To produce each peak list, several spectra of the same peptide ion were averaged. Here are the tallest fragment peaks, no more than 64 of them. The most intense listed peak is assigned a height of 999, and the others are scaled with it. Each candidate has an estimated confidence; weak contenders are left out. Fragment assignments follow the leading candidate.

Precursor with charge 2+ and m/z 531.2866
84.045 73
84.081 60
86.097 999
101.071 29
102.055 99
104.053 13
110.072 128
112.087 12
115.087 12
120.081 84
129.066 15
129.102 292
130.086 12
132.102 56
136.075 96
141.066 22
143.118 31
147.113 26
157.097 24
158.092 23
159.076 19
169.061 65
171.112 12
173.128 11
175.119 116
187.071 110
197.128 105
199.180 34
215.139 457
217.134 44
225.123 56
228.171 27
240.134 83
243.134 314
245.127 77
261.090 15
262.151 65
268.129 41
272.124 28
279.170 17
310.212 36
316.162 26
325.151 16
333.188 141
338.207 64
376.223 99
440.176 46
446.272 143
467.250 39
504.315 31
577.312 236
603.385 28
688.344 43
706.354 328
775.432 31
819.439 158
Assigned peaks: 84.05 (immonium E-H2O); 86.10 (immonium L/I); 102.06 (a1); 104.05 (immonium M); 112.09 (immonium R-NH3); 141.07 (internal-AS-H2O); 158.09 (y1-NH3); 159.08 (internal-AS); 175.12 (y1); 215.14 (a2); 225.12 (b2-H2O); 243.13 (b2); 245.13 (y2-NH3); 261.09 (internal-EM); 262.15 (y2); 316.16 (y3-NH3); 333.19 (y3); 338.21 (b3-H2O); 446.27 (y4); 467.25 (b4-H2O); 577.31 (y5); 688.34 (y6-H2O); 706.35 (y6); 819.44 (y7)
Best candidate: ELIEMLASR
Estimated probability: 99%
PTMs: none; Elemental formula: C45H80N12O15S; Bonds covered: 7 of 8; Organism: Escherichia coli

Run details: Sample from Escherichia coli. Fragmentation type: HCD.